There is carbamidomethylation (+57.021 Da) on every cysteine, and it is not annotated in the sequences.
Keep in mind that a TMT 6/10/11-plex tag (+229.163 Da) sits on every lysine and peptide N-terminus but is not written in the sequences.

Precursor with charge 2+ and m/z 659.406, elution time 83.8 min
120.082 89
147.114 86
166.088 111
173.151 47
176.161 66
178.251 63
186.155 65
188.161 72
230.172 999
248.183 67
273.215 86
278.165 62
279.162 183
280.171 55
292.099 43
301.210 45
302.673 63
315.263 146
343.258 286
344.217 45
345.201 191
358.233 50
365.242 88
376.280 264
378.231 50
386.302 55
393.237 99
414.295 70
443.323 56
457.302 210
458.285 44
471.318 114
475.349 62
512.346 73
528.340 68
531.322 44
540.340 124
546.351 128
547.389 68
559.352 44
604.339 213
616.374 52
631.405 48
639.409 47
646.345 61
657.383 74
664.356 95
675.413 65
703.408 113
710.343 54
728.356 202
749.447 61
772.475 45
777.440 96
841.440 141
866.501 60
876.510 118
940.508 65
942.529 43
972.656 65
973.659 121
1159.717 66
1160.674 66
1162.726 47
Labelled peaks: intact tag at 230.172; a1 at 315.263; b1 at 343.258; y1 at 376.280; a2 at 443.323; b2 at 471.318; y2 at 475.349; b3 at 528.340; b4 at 657.383; b6 at 942.529
Shortlist:
#1 LQGEWVK (confidence 0.98)
Molecular formula: C56[13C]8H102N12[15N]2O15
Monoisotopic mass: 1316.7858 Da
Intensity explained: 32%
Backbone bonds with an ion: 6 of 6
From protein: DNA mismatch repair protein MutS domain protein (Dhaf_3595, B8FQS5)
Organism: Desulfitobacterium hafniense
Precursor neutral mass: 1316.797 Da
Stretches of unproven order: none

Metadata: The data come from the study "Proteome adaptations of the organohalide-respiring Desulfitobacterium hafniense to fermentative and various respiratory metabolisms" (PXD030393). Material from Desulfitobacterium hafniense DCB-2 was analysed. Sample conditions: strain: DCB-2; material: cells; extract: OFF-Gel peptide fraction; fraction: 06. Peptides were generated by digestion with trypsin. Fragmentation: HCD; instrument: Orbitrap Fusion Lumos.